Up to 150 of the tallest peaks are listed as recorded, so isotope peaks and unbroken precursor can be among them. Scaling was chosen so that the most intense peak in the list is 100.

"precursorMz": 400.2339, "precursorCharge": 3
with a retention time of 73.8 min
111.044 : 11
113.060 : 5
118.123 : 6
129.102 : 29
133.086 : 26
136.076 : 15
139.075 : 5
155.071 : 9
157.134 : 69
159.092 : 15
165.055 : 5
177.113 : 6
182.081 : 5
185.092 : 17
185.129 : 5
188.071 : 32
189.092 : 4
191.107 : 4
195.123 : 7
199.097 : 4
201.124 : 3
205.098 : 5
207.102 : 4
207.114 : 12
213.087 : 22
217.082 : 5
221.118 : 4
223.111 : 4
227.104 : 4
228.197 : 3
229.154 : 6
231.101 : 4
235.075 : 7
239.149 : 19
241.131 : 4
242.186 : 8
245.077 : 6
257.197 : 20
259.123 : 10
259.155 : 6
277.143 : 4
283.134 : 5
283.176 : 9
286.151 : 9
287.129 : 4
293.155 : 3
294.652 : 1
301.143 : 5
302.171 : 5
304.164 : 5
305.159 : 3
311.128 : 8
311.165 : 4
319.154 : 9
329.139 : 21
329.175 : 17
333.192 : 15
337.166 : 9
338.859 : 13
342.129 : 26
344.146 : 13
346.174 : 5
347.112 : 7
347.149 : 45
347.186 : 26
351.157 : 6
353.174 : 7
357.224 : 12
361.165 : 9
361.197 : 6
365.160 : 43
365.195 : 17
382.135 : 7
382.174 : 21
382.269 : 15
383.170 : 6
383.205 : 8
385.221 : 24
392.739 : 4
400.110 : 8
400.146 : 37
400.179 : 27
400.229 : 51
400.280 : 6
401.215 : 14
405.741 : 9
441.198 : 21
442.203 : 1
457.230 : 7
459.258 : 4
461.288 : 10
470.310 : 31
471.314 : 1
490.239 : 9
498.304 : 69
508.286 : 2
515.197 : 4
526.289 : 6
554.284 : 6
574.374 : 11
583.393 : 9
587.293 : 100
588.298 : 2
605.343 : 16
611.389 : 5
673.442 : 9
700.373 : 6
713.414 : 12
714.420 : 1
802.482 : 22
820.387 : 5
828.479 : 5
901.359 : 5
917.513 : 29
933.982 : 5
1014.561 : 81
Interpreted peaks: 157.134 is a2, 159.092 is immonium W, 185.129 is b2, 205.098 is y1, 333.192 is y2, 338.859 is y8^3, 342.129 is internal PDE, 344.146 is internal DEV, 392.739 is y6-H2O^2, 441.198 is internal PDEV, 442.203 is internal PDEV M+1, 457.230 is internal DEVI, 459.258 is y7^2, 461.288 is y3, 554.284 is internal PDEVI, 574.374 is y4, 673.442 is y5, 802.482 is y6, 917.513 is y7, 1014.561 is y8
Candidates, best first: {"AIPDEVIKKW": "very strong"}
Modifications: none | Calculated monoisotopic mass: 1197.6758 Da | Cleavages seen: 8 of 9 | From protein: Insulin-degrading enzyme (IDE, P14735) | Protein positions: 504-513 | Species: Homo sapiens | Measured neutral mass: 1197.680 Da | Order taken from the database: A1-I2

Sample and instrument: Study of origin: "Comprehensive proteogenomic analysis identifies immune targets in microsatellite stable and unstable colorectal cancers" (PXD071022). Source species: Homo sapiens. Protease digestion: not performed. Mass spectrometer: Orbitrap Ascend.